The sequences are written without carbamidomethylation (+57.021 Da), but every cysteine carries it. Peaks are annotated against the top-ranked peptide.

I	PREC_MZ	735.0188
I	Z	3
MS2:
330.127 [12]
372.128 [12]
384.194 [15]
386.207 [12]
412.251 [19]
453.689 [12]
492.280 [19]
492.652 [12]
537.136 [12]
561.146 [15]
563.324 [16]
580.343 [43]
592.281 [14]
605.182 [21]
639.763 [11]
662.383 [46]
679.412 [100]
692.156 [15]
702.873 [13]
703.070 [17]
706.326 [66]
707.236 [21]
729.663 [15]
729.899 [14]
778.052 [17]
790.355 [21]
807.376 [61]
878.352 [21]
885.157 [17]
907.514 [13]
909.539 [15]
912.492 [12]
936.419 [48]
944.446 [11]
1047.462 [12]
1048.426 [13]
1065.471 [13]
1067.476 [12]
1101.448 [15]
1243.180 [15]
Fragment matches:
- 330.127: int. AEE
- 412.251: int. ALNL
- 492.280: b5-NH3+
- 563.324: b6-NH3+
- 580.343: b6+
- 592.281: y5+
- 639.763: y11-H2O++
- 662.383: b7-NH3+
- 679.412: b7+
- 706.326: y6+
- 790.355: y7-NH3+
- 807.376: y7+
- 907.514: b9+
- 936.419: y8+
- 1047.462: y9-H2O+
- 1048.426: y9-NH3+
- 1065.471: y9+
Match: PALNLAVLDCAEETNSAVCR
Certainty: highly likely, 90%
Alternative assignments: none
Modifications: only the fixed ones
Elemental formula: C90H151N27O33S2
Precursor error: -2.9 ppm
Share of listed intensity explained: 61%
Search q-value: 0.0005
Organism: Mus musculus

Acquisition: This one is from Mus musculus. Sample conditions: material: sperm from caudal epididymis; time: 8 weeks old; multiplexed genotypes: Tmem232 knockout and wild type. The proteins were cleaved with trypsin. Instrument used: timsTOF Pro. Fragment peaks have been charge-reduced to 1+ wherever their charge could be determined.